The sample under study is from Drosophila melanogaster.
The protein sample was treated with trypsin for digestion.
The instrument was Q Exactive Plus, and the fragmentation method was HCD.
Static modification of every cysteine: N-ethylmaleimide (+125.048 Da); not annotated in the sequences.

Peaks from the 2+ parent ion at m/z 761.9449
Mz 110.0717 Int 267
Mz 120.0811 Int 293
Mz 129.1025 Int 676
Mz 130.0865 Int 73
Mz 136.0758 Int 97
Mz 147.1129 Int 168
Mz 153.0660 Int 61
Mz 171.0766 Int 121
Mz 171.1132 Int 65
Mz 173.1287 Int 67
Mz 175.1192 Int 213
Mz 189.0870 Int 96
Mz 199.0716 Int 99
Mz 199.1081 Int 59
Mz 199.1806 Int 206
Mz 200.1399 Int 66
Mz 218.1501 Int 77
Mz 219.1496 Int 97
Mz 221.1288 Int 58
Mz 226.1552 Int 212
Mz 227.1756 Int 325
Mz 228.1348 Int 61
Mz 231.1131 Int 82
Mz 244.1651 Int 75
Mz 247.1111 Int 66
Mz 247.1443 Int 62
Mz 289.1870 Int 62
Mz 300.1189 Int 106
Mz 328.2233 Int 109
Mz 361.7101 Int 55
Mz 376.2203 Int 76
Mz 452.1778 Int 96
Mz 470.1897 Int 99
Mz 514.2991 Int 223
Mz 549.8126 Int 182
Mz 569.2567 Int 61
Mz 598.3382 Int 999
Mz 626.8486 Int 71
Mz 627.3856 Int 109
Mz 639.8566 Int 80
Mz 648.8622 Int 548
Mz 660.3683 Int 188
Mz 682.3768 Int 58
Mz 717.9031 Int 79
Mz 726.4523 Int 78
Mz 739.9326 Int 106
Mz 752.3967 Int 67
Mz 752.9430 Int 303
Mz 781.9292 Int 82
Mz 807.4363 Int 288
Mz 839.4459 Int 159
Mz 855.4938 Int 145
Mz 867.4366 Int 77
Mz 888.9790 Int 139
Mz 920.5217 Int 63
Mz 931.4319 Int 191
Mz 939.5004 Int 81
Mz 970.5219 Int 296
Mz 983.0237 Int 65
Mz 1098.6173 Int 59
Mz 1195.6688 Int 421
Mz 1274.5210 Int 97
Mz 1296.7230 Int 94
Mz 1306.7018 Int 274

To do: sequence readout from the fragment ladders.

Since the precursor at m/z 761.9449 has charge 2+, its neutral mass is 1521.875 Da.

Start at 19.018 (water plus a proton) and follow the y series from the C-terminus:
y1 175.1192: +156.1014 = R
y? 514.2991: +339.1799 = a gap, left open
y? 627.3856: +113.0865 = L/I
y? 726.4523: +99.0667 = V
y? 855.4938: +129.0415 = E
y? 970.5219: +115.0281 = D
y? 1098.6173: +128.0954 = K
y? 1195.6688: +97.0515 = P
y? 1296.7230: +101.0542 = T
What remains between the final y ion and the whole peptide (MH+)? 226.16 = tentatively L/I + L/I

b series, N-terminal end first, starting from the mass of a proton (1.007):
b2 227.1756: +226.1683 = tentatively L/I + L/I
b3 328.2233: +101.0477 = T

These singly charged ions give only part of the sequence: [226.1683 Da]TPKDEVL[339.1799 Da]R. L = Leu or Ile.

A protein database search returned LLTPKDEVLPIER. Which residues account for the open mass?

226.1683 Da is LL, whose residues add up to 226.168.
339.1799 Da is PIE, whose residues add up to 339.179.
The whole peptide comes to 1521.877 Da, against 1521.875 measured.

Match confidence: very strong
Peak assignments:
ion	m/z
y10²⁺	598.3382
y11²⁺	648.8622
y10	1195.6688
b2	227.1756
precursor-H2O²⁺	752.9430
y8	970.5219
y4	514.2991
y1	175.1192
int. PK	226.1552
a2	199.1806
y9²⁺	549.8126
y7	855.4938
b3	328.2233
y5	627.3856
y11	1296.7230
y11-H2O²⁺	639.8566
y6	726.4523
int. TP-CO	171.1132
y9	1098.6173
int. TP	199.1081
int. PKDEVL	682.3768